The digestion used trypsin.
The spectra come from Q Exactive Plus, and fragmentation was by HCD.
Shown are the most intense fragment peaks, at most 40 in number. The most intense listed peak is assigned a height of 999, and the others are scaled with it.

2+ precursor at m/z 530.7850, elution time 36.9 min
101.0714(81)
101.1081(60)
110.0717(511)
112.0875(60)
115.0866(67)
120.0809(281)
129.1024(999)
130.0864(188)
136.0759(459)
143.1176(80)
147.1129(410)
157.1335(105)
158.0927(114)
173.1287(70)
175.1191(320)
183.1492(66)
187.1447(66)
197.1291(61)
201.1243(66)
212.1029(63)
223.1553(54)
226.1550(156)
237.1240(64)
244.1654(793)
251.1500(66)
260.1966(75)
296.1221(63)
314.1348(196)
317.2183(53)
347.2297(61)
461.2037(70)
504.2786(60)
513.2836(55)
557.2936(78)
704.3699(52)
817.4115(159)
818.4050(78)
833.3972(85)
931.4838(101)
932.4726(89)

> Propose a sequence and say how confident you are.
KVEFPTDPK
Probability correct: 0.99

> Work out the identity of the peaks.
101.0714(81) ?
101.1081(60) a1
110.0717(511) ?
112.0875(60) ?
115.0866(67) ?
120.0809(281) imm. F
129.1024(999) y1-H2O
130.0864(188) y1-NH3
136.0759(459) ?
143.1176(80) ?
147.1129(410) y1
157.1335(105) ?
158.0927(114) ?
173.1287(70) ?
175.1191(320) ?
183.1492(66) ?
187.1447(66) ?
197.1291(61) ?
201.1243(66) ?
212.1029(63) ?
223.1553(54) ?
226.1550(156) y2-H2O
237.1240(64) ?
244.1654(793) y2
251.1500(66) ?
260.1966(75) ?
296.1221(63) PTD-H2O internal
314.1348(196) PTD internal
317.2183(53) ?
347.2297(61) ?
461.2037(70) FPTD internal
504.2786(60) b4
513.2836(55) ?
557.2936(78) y5
704.3699(52) y6
817.4115(159) b7
818.4050(78) ?
833.3972(85) y7
931.4838(101) ?
932.4726(89) y8

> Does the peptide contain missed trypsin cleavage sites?
1 in total, after K1.

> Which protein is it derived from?
Beta/gamma crystallin domain-containing protein 1 (CRYBG1, Q9Y4K1), residues 1619 to 1627.